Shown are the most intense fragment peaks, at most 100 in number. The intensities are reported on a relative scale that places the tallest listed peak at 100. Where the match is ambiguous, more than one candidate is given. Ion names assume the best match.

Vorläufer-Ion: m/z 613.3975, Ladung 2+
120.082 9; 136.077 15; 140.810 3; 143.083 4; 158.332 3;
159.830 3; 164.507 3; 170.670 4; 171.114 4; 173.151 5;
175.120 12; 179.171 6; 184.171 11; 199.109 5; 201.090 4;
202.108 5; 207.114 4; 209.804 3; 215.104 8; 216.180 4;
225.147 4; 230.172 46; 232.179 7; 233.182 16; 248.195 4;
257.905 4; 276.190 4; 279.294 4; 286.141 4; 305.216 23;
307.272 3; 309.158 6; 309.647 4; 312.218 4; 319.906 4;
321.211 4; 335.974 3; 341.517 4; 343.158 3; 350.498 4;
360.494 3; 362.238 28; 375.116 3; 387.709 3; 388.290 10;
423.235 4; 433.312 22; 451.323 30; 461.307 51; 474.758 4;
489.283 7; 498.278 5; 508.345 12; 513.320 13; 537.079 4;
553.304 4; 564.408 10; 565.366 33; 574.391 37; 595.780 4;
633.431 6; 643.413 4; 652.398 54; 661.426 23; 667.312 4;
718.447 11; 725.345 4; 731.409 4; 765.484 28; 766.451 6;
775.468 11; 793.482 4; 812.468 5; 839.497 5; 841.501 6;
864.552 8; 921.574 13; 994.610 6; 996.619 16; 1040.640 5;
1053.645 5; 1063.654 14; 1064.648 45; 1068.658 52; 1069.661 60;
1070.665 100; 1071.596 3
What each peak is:
| m/z | ion |
|---|---|
| 451.323 | y1 |
| 508.345 | y2 |
| 565.366 | y3 |
| 652.398 | y4 |
| 765.484 | y5 |
| 864.552 | y6 |
| 362.238 | b1 |
| 461.307 | b2 |
| 574.391 | b3 |
| 661.426 | b4 |
| 718.447 | b5 |
| 775.468 | b6 |
| 643.413 | b4-H2O |
| 433.312 | a2 |
| 633.431 | a4 |
| 305.216 | intact tag |
Ranking: {"[TMTpro]-GVLSGGK[TMTpro]": "99%"}
Calculated monoisotopic mass: 1224.7687 Da
Intensity explained: 36%
Cleavages seen: 6 of 6
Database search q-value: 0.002
Neutral mass: 1224.780 Da

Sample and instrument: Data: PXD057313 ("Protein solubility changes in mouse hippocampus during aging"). The specimen is from Mus musculus. Conditions of this sample: run type: fraction series; material: hippocampus; fraction: 13. Digestion protease: trypsin. Precursors were fragmented using HCD; instrument: Orbitrap Exploris 480.